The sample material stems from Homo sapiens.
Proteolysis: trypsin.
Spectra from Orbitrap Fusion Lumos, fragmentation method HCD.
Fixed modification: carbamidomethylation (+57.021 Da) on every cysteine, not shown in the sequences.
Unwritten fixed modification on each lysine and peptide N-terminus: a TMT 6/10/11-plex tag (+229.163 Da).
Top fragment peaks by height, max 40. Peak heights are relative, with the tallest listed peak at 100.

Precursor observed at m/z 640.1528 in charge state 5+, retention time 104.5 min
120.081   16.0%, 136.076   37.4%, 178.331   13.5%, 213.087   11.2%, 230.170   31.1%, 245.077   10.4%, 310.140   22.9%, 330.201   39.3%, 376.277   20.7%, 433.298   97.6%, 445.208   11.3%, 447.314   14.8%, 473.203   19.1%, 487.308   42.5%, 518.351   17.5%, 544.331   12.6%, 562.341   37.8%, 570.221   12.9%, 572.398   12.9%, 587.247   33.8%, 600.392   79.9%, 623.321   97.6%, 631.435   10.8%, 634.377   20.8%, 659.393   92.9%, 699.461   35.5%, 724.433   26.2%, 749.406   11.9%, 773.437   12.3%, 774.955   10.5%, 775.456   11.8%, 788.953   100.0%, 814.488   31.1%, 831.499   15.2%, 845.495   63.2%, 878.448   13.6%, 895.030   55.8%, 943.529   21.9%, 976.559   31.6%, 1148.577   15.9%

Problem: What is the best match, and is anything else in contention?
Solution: LGSLVDEFKELVYPPDYNPEGK
Posterior probability: 99%

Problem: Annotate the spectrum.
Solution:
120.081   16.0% imm F, 136.076   37.4% imm Y, 178.331   13.5% none, 213.087   11.2% internal PD, 230.170   31.1% cleaved tag, 245.077   10.4% internal DE, 310.140   22.9% internal PPD, 330.201   39.3% y4++, 376.277   20.7% y1, 433.298   97.6% y2, 445.208   11.3% none, 447.314   14.8% none, 473.203   19.1% internal YPPD, 487.308   42.5% b3, 518.351   17.5% none, 544.331   12.6% y3-H2O, 562.341   37.8% y3, 570.221   12.9% none, 572.398   12.9% a4, 587.247   33.8% internal PPDYN, 600.392   79.9% b4, 623.321   97.6% y9++, 631.435   10.8% none, 634.377   20.8% internal EFK, 659.393   92.9% y4, 699.461   35.5% b5, 724.433   26.2% b9++, 749.406   11.9% internal DEFK, 773.437   12.3% y5, 774.955   10.5% none, 775.456   11.8% none, 788.953   100.0% b10++, 814.488   31.1% b6, 831.499   15.2% none, 845.495   63.2% b11++, 878.448   13.6% none, 895.030   55.8% b12++, 943.529   21.9% b7, 976.559   31.6% b13++, 1148.577   15.9% y8

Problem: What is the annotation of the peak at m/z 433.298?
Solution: m/z 433.298 corresponds to y2, i.e. the last 2 residues (GK), charge 1+.

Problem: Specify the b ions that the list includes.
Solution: b3, b4, b5, b6, b7, b9, b10, b11, b12 and b13.

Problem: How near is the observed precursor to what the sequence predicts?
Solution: Against the calculated m/z of 640.1535, the error is -1.1 ppm.